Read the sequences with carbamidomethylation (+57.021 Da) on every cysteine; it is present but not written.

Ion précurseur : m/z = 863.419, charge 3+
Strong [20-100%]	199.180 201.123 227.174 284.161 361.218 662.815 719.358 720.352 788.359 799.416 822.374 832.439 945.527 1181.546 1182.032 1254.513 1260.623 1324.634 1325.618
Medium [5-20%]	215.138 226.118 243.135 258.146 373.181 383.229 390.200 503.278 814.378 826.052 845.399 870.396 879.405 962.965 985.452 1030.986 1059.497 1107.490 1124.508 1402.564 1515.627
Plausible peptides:
1. LIDEGHEDSEEFNKLISELNEK, 0.90
Elemental formula: C111H174N28O43 | Calculated monoisotopic mass: 2587.2290 Da | Matched intensity: 51% | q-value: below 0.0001 | Measured neutral mass: 2587.235 Da
Ions assigned:
199.180 a_2
201.123 internal IS
227.174 b_2
243.135 y_4-H2O²⁺
258.146 y_2-H2O
390.200 y_3
503.278 y_4
719.358 y_6
822.374 b_14²⁺
832.439 y_7
870.396 b_15-NH3²⁺
945.527 y_8
1030.986 y_17²⁺
1059.497 y_18²⁺
1181.546 y_20²⁺
1254.513 b_11
1515.627 b_13

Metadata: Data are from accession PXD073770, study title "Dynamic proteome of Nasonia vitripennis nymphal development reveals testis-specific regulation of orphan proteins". Sample: Nasonia vitripennis. Peptides were generated by digestion with trypsin. Measured on Q Exactive HF.